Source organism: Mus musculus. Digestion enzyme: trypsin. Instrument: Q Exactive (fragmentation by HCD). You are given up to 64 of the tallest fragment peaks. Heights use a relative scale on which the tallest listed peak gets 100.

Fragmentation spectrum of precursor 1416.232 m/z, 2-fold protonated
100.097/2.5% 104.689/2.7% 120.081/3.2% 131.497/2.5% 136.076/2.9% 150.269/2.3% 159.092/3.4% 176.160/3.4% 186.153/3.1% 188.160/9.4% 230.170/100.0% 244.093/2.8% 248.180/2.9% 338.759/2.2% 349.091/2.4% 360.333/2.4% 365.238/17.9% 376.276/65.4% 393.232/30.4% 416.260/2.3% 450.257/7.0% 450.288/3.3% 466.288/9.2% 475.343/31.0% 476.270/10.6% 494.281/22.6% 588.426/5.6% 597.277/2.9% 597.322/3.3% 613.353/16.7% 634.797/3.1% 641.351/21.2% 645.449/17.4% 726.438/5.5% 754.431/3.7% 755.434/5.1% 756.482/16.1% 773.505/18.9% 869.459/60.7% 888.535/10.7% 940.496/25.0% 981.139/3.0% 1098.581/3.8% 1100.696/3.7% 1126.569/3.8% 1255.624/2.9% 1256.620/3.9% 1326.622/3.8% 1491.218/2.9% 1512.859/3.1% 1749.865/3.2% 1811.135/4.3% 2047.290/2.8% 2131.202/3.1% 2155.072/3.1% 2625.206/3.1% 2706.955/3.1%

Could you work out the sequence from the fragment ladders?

Precursor neutral mass is 2830.449 Da (m/z 1416.232, charge state 2+).

y ladder (C-terminus first), start = water + proton (19.018):
y1 376.276: +357.258 = K(+229.16)
y2 475.343: +99.067 = V
y3 588.426: +113.083 = L/I
y4 645.449: +57.023 = G
y5 773.505: +128.056 = Q
y6 888.535: +115.030 = D
y8 1100.696: +212.161 = a mass that would fit L/I + V
Remaining mass between the last y ion and MH+: 1730.76 = a gap, left open

b series | from N-terminus | start H+ (1.007):
b1 393.232: +392.225 = Y with the terminal +229.16
b2 494.281: +101.049 = T
b3 641.351: +147.070 = F
b4 754.431: +113.080 = L/I
b5 869.459: +115.028 = D
b6 940.496: +71.037 = A
b7 1126.569: +186.073 = W
b8 1255.624: +129.055 = E

The complement of y 1100.696 lies 476.14 from b 1255.624: a gap, left open

Combined: [+229.1629]-YTFLDAWE[gap 476.14][gap 212.161]DQGLVK[+229.1629]. These steps give only the mass of each gap. L is written for L/I.

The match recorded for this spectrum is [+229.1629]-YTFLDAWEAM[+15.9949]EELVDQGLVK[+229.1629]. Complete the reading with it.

476.14 Da is AM[+15.9949]EE, whose residues add up to 476.158.
212.161 Da is LV, whose residues add up to 212.152.
The peptide's calculated mass is 2830.450 Da.

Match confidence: 99%
Interpreted peaks: 120.081 [F immonium], 136.076 [Y immonium], 159.092 [W immonium], 230.170 [whole tag], 244.093 [int DQ], 365.238 [a1], 376.276 [y1], 393.232 [b1], 466.288 [a2], 475.343 [y2], 476.270 [b2-H2O], 494.281 [b2], 588.426 [y3], 613.353 [a3], 641.351 [b3], 645.449 [y4], 726.438 [a4], 754.431 [b4], 756.482 [y5-NH3], 773.505 [y5], 869.459 [b5], 888.535 [y6], 940.496 [b6], 1098.581 [a7], 1100.696 [y8], 1126.569 [b7], 1255.624 [b8], 1256.620 [b8 M+1]